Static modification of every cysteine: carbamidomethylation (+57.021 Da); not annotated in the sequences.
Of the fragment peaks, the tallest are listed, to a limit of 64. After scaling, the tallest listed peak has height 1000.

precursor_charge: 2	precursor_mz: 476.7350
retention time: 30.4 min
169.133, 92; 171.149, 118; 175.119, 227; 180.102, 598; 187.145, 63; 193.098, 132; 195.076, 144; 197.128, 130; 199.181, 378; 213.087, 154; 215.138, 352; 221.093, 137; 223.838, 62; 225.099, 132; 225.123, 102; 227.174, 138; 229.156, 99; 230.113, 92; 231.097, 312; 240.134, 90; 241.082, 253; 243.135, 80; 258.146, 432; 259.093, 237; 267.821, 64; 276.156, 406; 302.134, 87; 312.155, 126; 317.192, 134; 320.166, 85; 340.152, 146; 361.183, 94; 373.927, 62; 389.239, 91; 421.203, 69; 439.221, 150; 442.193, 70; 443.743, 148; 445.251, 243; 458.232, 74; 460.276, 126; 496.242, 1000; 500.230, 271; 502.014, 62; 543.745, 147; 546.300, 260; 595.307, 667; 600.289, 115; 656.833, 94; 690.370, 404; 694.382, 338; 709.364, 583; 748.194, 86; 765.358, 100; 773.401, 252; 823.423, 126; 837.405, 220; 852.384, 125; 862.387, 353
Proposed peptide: EEVVGYEK
Estimated probability: 99%
Mods: none
Precursor mass error: +0.5 ppm
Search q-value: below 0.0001
Source protein: Putative arsenical pump-driving ATPase 2 (arsA2, O66674)
Position in protein: 281-288
Taxon: Aquifex aeolicus
Peaks accounted for: 276.156: y2, 439.221: y3, 496.242: y4, 595.307: y5, 694.382: y6, 823.423: y7, 259.093: b2, 258.146: y2-H2O, 421.203: y3-H2O, 241.082: b2-H2O, 340.152: b3-H2O, 231.097: a2

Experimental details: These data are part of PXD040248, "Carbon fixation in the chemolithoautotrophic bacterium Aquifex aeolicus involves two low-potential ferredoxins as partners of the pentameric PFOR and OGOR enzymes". Sample: Aquifex aeolicus. Recorded for this sample: strain: VF5; material: cells; medium: SME mineral medium with thiosulfate under H2/CO2; time: late exponential phase; extract: total protein extract (5% SDS), S-Trap digestion. The sample was digested using trypsin. Acquired on Q Exactive with HCD.